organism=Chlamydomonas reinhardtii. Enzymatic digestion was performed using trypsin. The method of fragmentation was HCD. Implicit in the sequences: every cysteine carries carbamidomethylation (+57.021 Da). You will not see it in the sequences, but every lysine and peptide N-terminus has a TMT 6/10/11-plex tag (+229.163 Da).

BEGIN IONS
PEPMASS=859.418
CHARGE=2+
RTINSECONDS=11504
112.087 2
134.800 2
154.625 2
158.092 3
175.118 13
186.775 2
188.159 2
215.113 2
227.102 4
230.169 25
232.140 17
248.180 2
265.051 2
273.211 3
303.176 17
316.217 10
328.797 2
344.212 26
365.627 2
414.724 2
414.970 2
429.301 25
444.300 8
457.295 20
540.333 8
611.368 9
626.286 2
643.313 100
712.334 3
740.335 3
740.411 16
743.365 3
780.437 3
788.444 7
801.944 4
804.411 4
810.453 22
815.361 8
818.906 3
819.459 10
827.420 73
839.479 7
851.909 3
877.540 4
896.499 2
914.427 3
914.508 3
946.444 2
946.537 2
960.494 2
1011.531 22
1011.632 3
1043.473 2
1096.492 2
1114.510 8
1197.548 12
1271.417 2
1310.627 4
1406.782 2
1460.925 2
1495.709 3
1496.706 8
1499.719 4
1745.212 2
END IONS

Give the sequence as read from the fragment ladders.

The precursor, m/z 859.418 with charge state 2+, has neutral mass 1716.821 Da.

Starting from water plus a proton (19.018), the y series reads from the C-terminus:
y1 175.118: +156.100 = R
y2 232.140: +57.022 = G
y3 303.176: +71.036 = A
y 643.313: +340.137 = residues left unassigned
y 815.361: +172.048 = a gap that fits D + G (order open)
y 914.427: +99.066 = V
y 1043.473: +129.046 = E
y 1114.510: +71.037 = A
From the last y ion up to MH+: 603.32 = residues left unassigned

b series, N-terminal end first, starting from the mass of a proton (1.007):
b1 344.212: +343.205 = N with the terminal +229.16
b2 457.295: +113.083 = L/I
b 804.411: +347.116 = residues left unassigned
b 960.494: +156.083 = a gap that fits R, or G + V (order open)

Between the cleavages of b 457.295 and y 1114.510, by the precursor mass: 147.03 = M(+15.99)
Between the cleavages of b 960.494 and y 815.361, by the precursor mass: 57.02 = G
Between the cleavages of b 960.494 and y 643.313, by the precursor mass: 115.03 = possibly D

These steps get as far as NLM(+15.99)AEVG[gap 115.03][gap 340.137]AGR, leaving the gaps open. L = Leu or Ile.

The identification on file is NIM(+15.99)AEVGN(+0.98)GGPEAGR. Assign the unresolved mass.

115.03: N(+0.98), 115.027 by calculation
340.137: GGPE, 340.138 by calculation
Total: 1716.830 Da calculated, 1716.821 Da from the precursor.

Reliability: 0.90
Assignments: {"imm. R-NH3": 112.087, "y1-NH3": 158.092, "y1": 175.118, "y2-NH3": 215.113, "internal PE": 227.102, "intact tag": 230.169, "y2": 232.140, "y3": 303.176, "a1": 316.217, "b1": 344.212, "a2": 429.301, "b2": 457.295, "b3-CH4SO": 540.333, "b4-CH4SO": 611.368, "y7-NH3": 626.286, "y7": 643.313, "y8-H2O": 740.335, "b5-CH4SO": 740.411, "b5": 804.411, "y9": 815.361, "precursor-CH4SO²⁺": 827.420, "b6-CH4SO": 839.479, "b7-CH4SO": 896.499, "y10": 914.427, "b7": 960.494, "b8-CH4SO": 1011.531, "y11": 1043.473, "y12-H2O": 1096.492, "y12": 1114.510, "y13-CH4SO": 1197.548, "y14-CH4SO": 1310.627}